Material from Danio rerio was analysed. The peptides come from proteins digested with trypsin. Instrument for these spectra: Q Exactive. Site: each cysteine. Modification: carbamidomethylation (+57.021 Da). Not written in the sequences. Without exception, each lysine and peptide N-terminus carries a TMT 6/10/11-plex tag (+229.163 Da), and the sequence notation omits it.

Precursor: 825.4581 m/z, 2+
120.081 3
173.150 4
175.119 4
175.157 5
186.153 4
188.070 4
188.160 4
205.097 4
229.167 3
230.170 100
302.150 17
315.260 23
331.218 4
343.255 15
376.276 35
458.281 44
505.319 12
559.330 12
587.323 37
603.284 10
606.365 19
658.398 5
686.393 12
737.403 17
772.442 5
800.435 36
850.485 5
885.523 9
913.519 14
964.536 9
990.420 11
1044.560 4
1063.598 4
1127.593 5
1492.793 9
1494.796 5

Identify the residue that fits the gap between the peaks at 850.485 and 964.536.
Measured gap 114.051 versus residue mass 114.043: a match to asparagine (N).

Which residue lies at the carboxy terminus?
Lysine (K).

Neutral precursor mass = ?
Take the m/z, subtract 1.00728, multiply what remains by 2, and you get 1648.902 Da.

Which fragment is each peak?
y1 +K 376.276; y2 +E 505.319; y3 +T 606.365; y4 +M 737.403; y5 +I 850.485; y6 +N 964.536; y7 +V 1063.598; b1 +I 343.255; b2 +D 458.281; b3 +E 587.323; b4 +V 686.393; b5 +N 800.435; b6 +I 913.519; b7 +M 1044.560; b8-H2O 1127.593; a1 315.260; a3 559.330; a4 658.398; a5 772.442; a6 885.523; tag ion 230.170

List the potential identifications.
- IDEVNIMTEK - 99%

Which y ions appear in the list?
y1, y2, y3, y4, y5, y6 and y7.